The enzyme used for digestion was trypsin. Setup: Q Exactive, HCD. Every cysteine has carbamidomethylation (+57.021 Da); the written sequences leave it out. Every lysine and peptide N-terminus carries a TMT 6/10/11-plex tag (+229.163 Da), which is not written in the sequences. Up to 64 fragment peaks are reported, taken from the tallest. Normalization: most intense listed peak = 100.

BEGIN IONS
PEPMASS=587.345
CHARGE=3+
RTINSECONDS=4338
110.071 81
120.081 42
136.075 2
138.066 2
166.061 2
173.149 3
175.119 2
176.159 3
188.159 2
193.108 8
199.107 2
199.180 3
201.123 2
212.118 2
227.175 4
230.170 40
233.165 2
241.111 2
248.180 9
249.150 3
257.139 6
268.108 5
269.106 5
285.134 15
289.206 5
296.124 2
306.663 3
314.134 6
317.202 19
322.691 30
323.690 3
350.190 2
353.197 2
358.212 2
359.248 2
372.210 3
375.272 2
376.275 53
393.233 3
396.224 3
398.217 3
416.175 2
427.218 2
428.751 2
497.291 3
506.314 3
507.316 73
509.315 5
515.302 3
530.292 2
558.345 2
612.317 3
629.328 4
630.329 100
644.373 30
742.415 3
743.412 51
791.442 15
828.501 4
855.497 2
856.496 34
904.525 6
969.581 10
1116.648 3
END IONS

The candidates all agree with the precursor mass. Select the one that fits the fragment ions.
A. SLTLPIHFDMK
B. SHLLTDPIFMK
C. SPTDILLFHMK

C = SPTDILLFHMK. A count of matched b and y ions gives 3 for A, 4 for B and 14 for C.

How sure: very high, 99%
Peak labels: 110.07 immonium H, 120.08 immonium F, 199.11 int PT, 199.18 int IL-28, 227.18 int IL, 230.17 intact tag, 241.11 int HM-28, 257.14 int FH-28, 269.11 int HM, 285.13 int FH, 289.21 a1, 296.12 int PTD-18, 314.13 int PTD, 317.20 b1, 322.69 y3^2, 359.25 y1-17, 376.28 y1, 396.22 y4^2, 398.22 int LFH, 416.18 int FHM, 427.22 int PTDI, 497.29 b3-18, 507.32 y2, 515.30 b3, 612.32 b4-18, 630.33 b4, 644.37 y3, 743.41 b5, 791.44 y4, 828.50 a6, 856.50 b6, 904.53 y5, 969.58 b7, 1116.65 b8